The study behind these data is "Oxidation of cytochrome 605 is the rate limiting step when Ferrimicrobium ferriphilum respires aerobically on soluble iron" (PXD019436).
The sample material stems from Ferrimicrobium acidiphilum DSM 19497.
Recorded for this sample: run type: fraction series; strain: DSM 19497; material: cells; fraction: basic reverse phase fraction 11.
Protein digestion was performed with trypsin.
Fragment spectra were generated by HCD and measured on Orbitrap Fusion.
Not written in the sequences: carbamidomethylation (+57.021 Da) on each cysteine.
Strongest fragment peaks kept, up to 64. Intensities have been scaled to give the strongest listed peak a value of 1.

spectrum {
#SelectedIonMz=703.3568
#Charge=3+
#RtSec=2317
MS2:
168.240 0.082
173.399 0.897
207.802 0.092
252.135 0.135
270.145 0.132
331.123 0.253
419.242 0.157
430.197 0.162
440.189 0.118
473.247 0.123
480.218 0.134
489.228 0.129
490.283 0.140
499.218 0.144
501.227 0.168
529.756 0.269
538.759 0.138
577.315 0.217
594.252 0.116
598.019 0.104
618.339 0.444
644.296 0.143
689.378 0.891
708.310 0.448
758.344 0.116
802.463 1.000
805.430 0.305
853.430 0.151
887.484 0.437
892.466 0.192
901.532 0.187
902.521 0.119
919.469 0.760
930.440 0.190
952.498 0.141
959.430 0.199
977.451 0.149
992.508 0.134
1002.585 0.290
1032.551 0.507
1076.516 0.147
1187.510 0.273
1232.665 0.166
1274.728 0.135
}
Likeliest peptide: GHGAGAGEAPATVLNDIMTVAR
Reliability: 90%
Elemental formula: C88H146N28O30S; Monoisotopic mass: 2107.0480 Da; Mass error: +0.3 ppm; Explained intensity: 34%; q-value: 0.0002; Species: Ferrimicrobium acidiphilum; Order taken from the database: G1-A9, P10-A11, D16-I17, M18-R22
Peak identities:
252.135 → PAT-H2O internal
270.145 → PAT internal
480.218 → b12-H2O^2+
489.228 → b12^2+
529.756 → b13-H2O^2+
538.759 → b13^2+
577.315 → y5
708.310 → b9
805.430 → y7
919.469 → y8
959.430 → b12-H2O
977.451 → b12
1032.551 → y9
1076.516 → b13
1232.665 → y11